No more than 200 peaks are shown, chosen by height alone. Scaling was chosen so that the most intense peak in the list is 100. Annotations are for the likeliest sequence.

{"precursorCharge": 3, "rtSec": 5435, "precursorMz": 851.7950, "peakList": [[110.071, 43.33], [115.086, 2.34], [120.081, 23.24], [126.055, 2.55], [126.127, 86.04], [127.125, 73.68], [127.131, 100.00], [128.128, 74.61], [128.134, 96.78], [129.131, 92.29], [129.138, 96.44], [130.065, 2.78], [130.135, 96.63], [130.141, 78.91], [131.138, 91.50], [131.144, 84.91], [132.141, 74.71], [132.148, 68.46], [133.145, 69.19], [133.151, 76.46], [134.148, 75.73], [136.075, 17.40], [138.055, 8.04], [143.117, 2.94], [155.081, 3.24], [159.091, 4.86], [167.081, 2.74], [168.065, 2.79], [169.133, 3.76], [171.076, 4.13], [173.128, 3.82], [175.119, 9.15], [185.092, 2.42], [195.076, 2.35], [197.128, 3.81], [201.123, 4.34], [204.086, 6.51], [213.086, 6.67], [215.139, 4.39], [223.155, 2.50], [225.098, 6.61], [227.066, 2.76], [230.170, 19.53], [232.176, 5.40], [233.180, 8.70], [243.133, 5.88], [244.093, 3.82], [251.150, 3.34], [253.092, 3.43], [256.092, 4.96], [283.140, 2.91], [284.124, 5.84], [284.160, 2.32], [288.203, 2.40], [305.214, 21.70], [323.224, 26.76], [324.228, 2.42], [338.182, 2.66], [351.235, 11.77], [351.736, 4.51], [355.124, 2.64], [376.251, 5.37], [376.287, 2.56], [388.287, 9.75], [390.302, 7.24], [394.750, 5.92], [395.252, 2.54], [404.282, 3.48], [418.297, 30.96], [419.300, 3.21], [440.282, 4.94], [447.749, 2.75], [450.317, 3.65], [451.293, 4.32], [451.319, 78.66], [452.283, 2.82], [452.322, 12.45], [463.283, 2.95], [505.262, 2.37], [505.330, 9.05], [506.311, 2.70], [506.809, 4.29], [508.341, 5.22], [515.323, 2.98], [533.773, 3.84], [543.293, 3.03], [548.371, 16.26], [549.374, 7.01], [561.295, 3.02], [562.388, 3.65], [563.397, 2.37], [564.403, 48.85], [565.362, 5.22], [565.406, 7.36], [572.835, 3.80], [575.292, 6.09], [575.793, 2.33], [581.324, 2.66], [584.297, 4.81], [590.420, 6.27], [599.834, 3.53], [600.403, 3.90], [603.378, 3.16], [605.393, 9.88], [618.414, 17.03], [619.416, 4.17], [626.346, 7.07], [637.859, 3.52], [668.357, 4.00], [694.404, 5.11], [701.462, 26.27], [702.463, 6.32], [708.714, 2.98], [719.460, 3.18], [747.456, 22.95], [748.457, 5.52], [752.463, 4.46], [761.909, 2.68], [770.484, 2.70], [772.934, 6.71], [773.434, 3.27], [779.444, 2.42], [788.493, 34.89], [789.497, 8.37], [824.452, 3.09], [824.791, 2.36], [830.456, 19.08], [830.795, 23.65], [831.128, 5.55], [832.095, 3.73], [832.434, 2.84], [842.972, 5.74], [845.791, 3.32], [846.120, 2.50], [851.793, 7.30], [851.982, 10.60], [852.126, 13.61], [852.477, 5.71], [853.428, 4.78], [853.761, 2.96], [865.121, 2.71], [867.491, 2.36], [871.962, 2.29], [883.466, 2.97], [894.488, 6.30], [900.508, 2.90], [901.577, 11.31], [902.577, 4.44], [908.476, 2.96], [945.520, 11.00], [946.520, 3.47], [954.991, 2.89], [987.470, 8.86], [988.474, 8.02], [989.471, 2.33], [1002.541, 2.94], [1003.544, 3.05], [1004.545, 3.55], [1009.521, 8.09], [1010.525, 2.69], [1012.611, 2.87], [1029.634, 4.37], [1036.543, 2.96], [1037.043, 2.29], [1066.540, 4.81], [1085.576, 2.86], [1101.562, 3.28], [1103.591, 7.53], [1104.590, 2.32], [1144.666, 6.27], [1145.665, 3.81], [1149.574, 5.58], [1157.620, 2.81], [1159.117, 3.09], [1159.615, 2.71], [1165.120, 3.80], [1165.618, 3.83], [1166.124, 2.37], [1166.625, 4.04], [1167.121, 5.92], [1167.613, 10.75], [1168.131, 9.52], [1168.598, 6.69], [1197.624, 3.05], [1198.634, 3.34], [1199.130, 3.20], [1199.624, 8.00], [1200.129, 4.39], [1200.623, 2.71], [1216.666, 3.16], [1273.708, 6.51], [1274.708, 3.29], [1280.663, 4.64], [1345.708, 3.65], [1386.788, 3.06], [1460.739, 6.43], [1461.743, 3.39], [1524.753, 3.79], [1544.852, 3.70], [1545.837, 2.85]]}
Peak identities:
m/z 451.319: y1 +K[+304.2071]
m/z 564.403: y2 +L
m/z 701.462: y3 +H
m/z 351.235: y3++
m/z 788.493: y4 +S
m/z 394.750: y4++
m/z 901.577: y5 +L
m/z 451.293: y5++
m/z 1029.634: y6 +Q
m/z 515.323: y6++
m/z 1144.666: y7 +D
m/z 572.835: y7++
m/z 1273.708: y8 +E
m/z 1386.788: y9 +L
m/z 1544.852: y11 +GT
m/z 772.934: y11++
m/z 418.297: b1 +[+304.2071]-I
m/z 505.330: b2 +S
m/z 618.414: b3 +I
m/z 747.456: b4 +E
m/z 894.488: b5 +M[+15.9949]
m/z 1009.521: b6 +N[+0.9840]
m/z 1066.540: b7 +G
m/z 1280.663: b9 +TL
m/z 1524.753: b11 +ED
m/z 770.484: y4-H2O
m/z 1012.611: y6-NH3
m/z 506.311: y6-H2O++
m/z 506.809: y6-NH3++
m/z 600.403: b3-H2O
m/z 945.520: b6-CH4SO
m/z 1002.541: b7-CH4SO
m/z 1103.591: b8-CH4SO
m/z 1149.574: b8-H2O
m/z 1216.666: b9-CH4SO
m/z 1345.708: b10-CH4SO
m/z 1460.739: b11-CH4SO
m/z 390.302: a1
m/z 590.420: a3
m/z 719.460: a4
m/z 830.456: p-CH4SO+++
m/z 845.791: p-H2O+++
m/z 851.793: p+++
m/z 173.128: internal SI-CO
m/z 197.128: internal TL-H2O
m/z 201.123: internal SI
m/z 215.139: internal TL
m/z 223.155: internal HL-CO
m/z 225.098: internal SH
m/z 243.133: internal IE
m/z 244.093: internal DQ
m/z 251.150: internal HL
m/z 338.182: internal LSH
m/z 110.071: imm(H)
m/z 305.214: whole tag
m/z 126.127: reporter
m/z 127.125: reporter
m/z 127.131: reporter
m/z 128.128: reporter
m/z 128.134: reporter
m/z 129.131: reporter
m/z 129.138: reporter
m/z 130.135: reporter
m/z 130.141: reporter
m/z 131.138: reporter
m/z 131.144: reporter
m/z 132.141: reporter
m/z 132.148: reporter
m/z 133.145: reporter
m/z 133.151: reporter
m/z 134.148: reporter
m/z 351.736: y3++ M+1
m/z 395.252: y4++ M+1
m/z 419.300: b1 M+1
m/z 452.322: y1 M+1
m/z 565.406: y2 M+1
m/z 619.416: b3 M+1
m/z 702.463: y3 M+1
m/z 748.457: b4 M+1
m/z 773.434: y11++ M+1
m/z 789.497: y4 M+1
m/z 830.795: p-CH4SO+++ M+1
m/z 831.128: p-CH4SO+++ M+2
m/z 846.120: p-H2O+++ M+1
m/z 852.126: p+++ M+1
m/z 902.577: y5 M+1
m/z 946.520: b6-CH4SO M+1
m/z 1003.544: b7-CH4SO M+1
m/z 1004.545: b7-CH4SO M+2
m/z 1010.525: b6 M+1
m/z 1104.590: b8-CH4SO M+1
m/z 1145.665: y7 M+1
m/z 1274.708: y8 M+1
m/z 1461.743: b11-CH4SO M+1
Best match: [+304.2071]-ISIEM[+15.9949]N[+0.9840]GTLEDQLSHLK[+304.2071] (high, 99%)
PTMs: a TMTpro tag on the N-terminus, oxidation on M5, deamidation on N6 and a TMTpro tag on K17 | Molecular formula: C98[13C]14H187N23[15N]4O37S | Share of listed intensity explained: 80% | Cleavages seen: 16 of 16 | From protein: Alpha-actinin-4 (ACTN4, O43707) | Protein's organism: Homo sapiens | Observed mass: 2552.363 Da | Order not shown by the fragments: none

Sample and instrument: The sample derives from Homo sapiens. Enzyme: trypsin. Spectra were acquired by HCD fragmentation; the instrument was Orbitrap Exploris 480.